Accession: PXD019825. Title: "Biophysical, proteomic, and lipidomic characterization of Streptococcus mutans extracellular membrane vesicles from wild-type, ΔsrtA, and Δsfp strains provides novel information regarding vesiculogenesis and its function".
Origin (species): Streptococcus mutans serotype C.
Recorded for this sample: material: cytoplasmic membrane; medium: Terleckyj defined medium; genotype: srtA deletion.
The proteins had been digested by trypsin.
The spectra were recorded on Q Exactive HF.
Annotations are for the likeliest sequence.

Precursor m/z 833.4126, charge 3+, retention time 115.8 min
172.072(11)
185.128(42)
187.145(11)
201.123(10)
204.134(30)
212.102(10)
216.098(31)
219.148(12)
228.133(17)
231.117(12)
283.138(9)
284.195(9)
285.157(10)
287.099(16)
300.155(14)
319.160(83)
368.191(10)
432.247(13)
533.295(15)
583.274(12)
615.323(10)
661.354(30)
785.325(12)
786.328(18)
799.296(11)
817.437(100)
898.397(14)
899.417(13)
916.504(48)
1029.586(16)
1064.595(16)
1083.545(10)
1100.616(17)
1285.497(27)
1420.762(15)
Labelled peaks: 172.07 [b2] | 185.13 [int IA] | 204.13 [y2] | 228.13 [int LN] | 284.20 [int ALV] | 285.16 [int GVQ] | 287.10 [b3] | 319.16 [y3] | 432.25 [y4] | 533.30 [y5] | 661.35 [y6] | 799.30 [b6] | 817.44 [y8] | 916.50 [y9] | 1029.59 [y10] | 1100.62 [y11] | 1285.50 [b11]
Ranking:
1. NGDWYYLNSDGIALVGVQTIN(+0.98)GK, almost certain, 99%
Modifications: deamidation on N21; Elemental formula: C112H168N28O37; Cleavages seen: 13 of 22; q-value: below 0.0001; Protein match: Glucosyltransferase-S (gtfD, P49331)